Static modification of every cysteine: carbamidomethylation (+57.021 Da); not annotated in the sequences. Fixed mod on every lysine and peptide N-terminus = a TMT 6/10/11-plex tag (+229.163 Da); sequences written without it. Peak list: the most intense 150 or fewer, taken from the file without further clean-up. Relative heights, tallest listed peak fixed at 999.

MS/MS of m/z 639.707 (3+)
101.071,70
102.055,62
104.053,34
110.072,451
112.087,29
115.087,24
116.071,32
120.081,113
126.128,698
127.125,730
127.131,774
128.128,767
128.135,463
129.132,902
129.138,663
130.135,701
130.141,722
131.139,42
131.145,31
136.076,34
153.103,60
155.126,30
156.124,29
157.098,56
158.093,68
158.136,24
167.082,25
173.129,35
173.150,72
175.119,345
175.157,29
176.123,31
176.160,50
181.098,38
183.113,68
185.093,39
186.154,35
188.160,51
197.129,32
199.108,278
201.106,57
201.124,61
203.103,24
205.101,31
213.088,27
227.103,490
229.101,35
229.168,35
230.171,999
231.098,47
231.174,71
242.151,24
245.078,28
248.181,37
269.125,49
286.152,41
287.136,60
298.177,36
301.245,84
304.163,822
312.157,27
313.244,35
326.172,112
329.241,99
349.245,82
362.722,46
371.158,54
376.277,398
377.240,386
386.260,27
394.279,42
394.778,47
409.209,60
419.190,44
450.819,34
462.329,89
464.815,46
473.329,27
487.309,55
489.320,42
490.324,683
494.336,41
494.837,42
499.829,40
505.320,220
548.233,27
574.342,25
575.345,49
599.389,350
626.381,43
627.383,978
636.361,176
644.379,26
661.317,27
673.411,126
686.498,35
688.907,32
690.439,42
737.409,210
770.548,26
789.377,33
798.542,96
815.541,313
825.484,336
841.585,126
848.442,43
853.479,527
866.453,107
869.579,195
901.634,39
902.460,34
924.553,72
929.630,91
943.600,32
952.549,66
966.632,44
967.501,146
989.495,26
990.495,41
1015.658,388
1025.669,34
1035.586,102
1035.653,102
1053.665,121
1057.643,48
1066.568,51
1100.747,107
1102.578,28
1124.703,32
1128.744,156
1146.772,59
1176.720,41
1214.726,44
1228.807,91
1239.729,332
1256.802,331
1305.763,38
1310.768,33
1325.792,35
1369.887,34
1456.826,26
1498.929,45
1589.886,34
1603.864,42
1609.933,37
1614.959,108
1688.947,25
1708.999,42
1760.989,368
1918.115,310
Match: VKELSIQIEDER
Chance of being right: 0.99
Modified residues: only the fixed ones
Formula: C78[13C]8H147N19[15N]2O27
Share of listed intensity explained: 49%
Cleavages seen: 11 of 11
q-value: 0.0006
Protein: Cingulin (CGN, Q9P2M7)
Neutral mass: 1916.099 Da
Order not fixed by the main ion series: none
Assigned peaks:
- immonium Q, 101.07
- immonium E, 102.06
- immonium R-NH3, 112.09
- tag reporter, 126.13
- tag reporter, 127.13
- tag reporter, 127.13
- tag reporter, 128.13
- tag reporter, 128.14
- tag reporter, 129.13
- tag reporter, 129.14
- tag reporter, 130.14
- tag reporter, 130.14
- tag reporter, 131.14
- tag reporter, 131.15
- y1-NH3, 158.09
- y1, 175.12
- y1 M+1, 176.12
- cleaved tag, 230.17
- cleaved tag M+1, 231.17
- y2-H2O, 286.15
- y2-NH3, 287.14
- a1, 301.25
- y2, 304.16
- b1, 329.24
- y3, 419.19
- b4 2+, 464.82
- y4, 548.23
- y5, 661.32
- b2, 686.50
- y6, 789.38
- b3, 815.54
- y7, 902.46
- y8, 989.50
- b5, 1015.66
- a6, 1100.75
- y9, 1102.58
- b6, 1128.74
- a7, 1228.81
- b7, 1256.80
- b8, 1369.89
- b9, 1498.93

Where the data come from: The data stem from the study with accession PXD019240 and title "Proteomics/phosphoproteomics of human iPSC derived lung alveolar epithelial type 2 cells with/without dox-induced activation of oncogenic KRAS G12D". The sample derives from Homo sapiens. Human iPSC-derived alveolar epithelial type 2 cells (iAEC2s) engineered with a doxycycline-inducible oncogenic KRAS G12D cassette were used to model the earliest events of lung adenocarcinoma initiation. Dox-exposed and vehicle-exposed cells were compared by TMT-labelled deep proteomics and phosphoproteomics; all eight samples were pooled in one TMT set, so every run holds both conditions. The sample: strain: iPSC line with NKX2-1 GFP and SFTPC tdTomato reporters; material: iPSC-derived alveolar epithelial type 2 cells; genotype: doxycycline-inducible KRAS G12D in AAVS1; extract: whole proteome; tmt mix: doxycycline vs vehicle. The protease here was trypsin. The instrument used was Q Exactive HF-X. Charge deconvolution was applied to those fragments whose charge was readable.